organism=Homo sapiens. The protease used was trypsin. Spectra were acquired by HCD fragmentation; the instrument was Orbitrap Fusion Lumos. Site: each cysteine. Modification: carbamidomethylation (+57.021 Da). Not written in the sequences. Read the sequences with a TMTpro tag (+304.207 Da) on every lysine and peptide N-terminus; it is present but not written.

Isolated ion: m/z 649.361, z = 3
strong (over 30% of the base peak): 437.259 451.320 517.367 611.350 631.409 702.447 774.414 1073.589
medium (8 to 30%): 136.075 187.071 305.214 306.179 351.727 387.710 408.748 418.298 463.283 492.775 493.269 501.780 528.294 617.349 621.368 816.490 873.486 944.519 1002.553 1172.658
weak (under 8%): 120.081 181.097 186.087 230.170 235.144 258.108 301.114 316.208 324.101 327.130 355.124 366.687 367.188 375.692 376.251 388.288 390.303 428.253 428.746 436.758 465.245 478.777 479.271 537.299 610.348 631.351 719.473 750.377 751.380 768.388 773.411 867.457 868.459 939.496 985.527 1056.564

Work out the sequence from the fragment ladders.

Charge 3+ and m/z 649.361 put the neutral mass of the precursor at 1945.061 Da.

y series, C-terminal residue first, counted from water plus a proton (19.018):
y1 451.320: +432.302 = K(+304.21)
y2 611.350: +160.030 = C(+57.02)
y3 774.414: +163.064 = Y
y4 873.486: +99.072 = V
y5 944.519: +71.033 = A
Intact peptide (MH+) less the final y ion: 1001.55 = a gap, not read here

The b ladder begins at 1.007 (a proton) and is read from the N-terminus:
b1 418.298: +417.291 = L/I with the terminal +304.21
b2 517.367: +99.069 = V
b3 631.409: +114.042 = N
b4 702.447: +71.038 = A
b5 816.490: +114.043 = N
b 1002.553: +186.063 = possibly W, or A + D, or E + G
b 1073.589: +71.036 = A
b 1172.658: +99.069 = V
End of the b ladder to MH+ - H2O: 755.40 = a gap, not read here

From these steps alone: LVNAN[gap 186.063]AVYCK. L is written for L/I.

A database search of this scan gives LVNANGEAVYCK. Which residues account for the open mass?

The gap of 186.063 is GE, calculated 186.064.
Its calculated mass is 1945.059 Da, and the precursor gives 1945.061.

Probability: 99%
Peak assignments: imm Y = 136.075 | internal NA = 186.087 | internal GE = 187.071 | internal GEA = 258.108 | internal NGE = 301.114 | cleaved tag = 305.214 | y2++ = 306.179 | internal YC = 324.101 | y3++ = 387.710 | a1 = 390.303 | b1 = 418.298 | y1 = 451.320 | b2 = 517.367 | y2 = 611.350 | b3 = 631.409 | b4 = 702.447 | y3 = 774.414 | b5 = 816.490 | y4 = 873.486 | y5 = 944.519 | b7-NH3 = 985.527 | b7 = 1002.553 | b8-NH3 = 1056.564 | b8 = 1073.589 | b9 = 1172.658